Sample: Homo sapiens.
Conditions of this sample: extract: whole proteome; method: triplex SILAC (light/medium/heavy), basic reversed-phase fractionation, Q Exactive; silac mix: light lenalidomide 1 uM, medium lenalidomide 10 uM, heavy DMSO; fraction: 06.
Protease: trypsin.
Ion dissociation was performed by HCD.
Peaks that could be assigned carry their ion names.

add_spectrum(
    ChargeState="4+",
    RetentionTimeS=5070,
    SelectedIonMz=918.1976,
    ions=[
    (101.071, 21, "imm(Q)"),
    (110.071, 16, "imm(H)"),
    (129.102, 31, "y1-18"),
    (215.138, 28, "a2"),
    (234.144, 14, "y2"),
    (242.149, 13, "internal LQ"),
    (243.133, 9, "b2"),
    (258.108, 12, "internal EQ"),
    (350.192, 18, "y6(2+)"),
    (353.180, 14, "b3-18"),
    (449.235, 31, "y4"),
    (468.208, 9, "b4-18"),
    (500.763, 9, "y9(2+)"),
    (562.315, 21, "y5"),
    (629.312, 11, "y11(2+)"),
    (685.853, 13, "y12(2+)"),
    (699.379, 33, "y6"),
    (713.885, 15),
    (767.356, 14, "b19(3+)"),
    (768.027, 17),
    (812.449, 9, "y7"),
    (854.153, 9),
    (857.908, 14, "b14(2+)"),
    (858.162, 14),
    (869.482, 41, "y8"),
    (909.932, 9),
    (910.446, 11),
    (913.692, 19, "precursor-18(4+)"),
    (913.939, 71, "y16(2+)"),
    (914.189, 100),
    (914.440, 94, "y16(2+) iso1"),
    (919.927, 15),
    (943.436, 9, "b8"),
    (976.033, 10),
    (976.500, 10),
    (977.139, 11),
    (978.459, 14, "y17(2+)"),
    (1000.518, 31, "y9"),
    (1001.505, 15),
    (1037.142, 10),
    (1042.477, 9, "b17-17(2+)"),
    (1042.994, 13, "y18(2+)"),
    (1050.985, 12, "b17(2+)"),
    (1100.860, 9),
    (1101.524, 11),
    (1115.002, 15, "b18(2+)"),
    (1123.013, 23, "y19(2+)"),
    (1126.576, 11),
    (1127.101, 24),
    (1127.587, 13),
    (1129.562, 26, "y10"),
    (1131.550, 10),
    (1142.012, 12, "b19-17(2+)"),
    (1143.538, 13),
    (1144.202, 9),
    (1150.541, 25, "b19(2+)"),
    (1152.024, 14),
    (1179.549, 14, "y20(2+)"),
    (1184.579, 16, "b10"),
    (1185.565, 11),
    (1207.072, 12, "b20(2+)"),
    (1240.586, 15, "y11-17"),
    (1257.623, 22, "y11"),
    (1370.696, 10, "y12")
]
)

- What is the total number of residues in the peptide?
  Number of residues: 31.

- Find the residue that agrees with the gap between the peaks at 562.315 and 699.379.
  Delta = 137.064; match: histidine (H) (residue mass 137.059).

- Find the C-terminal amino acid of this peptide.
  Lysine, K.

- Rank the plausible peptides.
  1. ELQDEKAELQKIC(cam)EEQEQALQEMGLHLSQSK: almost certain, 99%